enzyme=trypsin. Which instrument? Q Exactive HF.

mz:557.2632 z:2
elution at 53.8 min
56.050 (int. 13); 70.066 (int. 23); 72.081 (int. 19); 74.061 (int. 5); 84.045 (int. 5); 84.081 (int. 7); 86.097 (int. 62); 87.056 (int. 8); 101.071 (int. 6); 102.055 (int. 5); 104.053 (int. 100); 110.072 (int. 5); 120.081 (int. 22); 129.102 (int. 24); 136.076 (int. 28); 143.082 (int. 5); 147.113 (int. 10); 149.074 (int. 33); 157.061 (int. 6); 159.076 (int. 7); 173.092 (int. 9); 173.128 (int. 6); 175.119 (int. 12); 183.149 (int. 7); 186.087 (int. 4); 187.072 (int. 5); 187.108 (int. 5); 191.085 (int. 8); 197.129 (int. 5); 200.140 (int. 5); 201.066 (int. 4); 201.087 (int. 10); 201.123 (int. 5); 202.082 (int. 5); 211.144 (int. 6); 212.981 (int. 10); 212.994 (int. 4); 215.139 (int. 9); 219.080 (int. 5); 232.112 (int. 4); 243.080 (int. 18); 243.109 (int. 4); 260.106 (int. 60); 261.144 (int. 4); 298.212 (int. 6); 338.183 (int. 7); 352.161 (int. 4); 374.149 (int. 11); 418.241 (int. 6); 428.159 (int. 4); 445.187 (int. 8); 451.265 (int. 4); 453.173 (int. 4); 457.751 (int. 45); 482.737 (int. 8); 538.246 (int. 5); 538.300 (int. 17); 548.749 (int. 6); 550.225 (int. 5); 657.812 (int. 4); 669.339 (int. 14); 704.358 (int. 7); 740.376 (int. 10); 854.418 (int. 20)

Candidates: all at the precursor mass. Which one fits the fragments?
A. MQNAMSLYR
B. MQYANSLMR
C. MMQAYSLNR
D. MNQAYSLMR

A, namely MQNAMSLYR.

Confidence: 99%
Fragment annotation: 84.045 [immonium Q-NH3], 86.097 [immonium L/I], 87.056 [immonium N], 101.071 [immonium Q], 104.053 [immonium M], 136.076 [immonium Y], 173.128 [int SL-CO], 175.119 [y1], 186.087 [int NA], 191.085 [int MS-CO], 201.123 [int SL], 219.080 [int MS], 232.112 [a2], 243.080 [b2-NH3], 243.109 [int QN], 260.106 [b2], 338.183 [y2], 374.149 [b3], 428.159 [b4-NH3], 445.187 [b4], 451.265 [y3], 482.737 [y8-H2O++], 538.300 [y4], 548.749 [precursor-NH3++], 669.339 [y5], 740.376 [y6], 854.418 [y7]